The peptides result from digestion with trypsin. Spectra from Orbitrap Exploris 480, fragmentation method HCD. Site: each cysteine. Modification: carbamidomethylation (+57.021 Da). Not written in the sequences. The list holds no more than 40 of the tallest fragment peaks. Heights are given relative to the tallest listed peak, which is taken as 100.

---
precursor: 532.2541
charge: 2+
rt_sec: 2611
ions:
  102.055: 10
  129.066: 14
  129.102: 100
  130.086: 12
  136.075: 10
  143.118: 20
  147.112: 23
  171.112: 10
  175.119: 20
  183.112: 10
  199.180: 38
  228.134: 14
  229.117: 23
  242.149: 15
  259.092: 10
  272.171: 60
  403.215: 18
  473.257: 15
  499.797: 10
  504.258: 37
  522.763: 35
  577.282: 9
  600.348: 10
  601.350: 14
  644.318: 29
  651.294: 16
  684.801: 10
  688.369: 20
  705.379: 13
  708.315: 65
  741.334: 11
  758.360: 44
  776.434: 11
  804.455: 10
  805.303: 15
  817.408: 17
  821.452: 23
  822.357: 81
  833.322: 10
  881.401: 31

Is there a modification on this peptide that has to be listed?
Yes - oxidation on M6.

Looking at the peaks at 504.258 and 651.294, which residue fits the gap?
Gap 147.036: methionine (M) with oxidation, residue mass 147.035.

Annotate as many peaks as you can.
[(129.066, "b2"), (175.119, "y1"), (242.149, "b3"), (272.171, "y2"), (403.215, "y3"), (504.258, "y4"), (644.318, "y6-CH4SO"), (651.294, "y5"), (708.315, "y6"), (758.360, "y7-CH4SO"), (822.357, "y7")]

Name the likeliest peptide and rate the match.
AGLNGM(+15.99)TMPR
Conf.: very high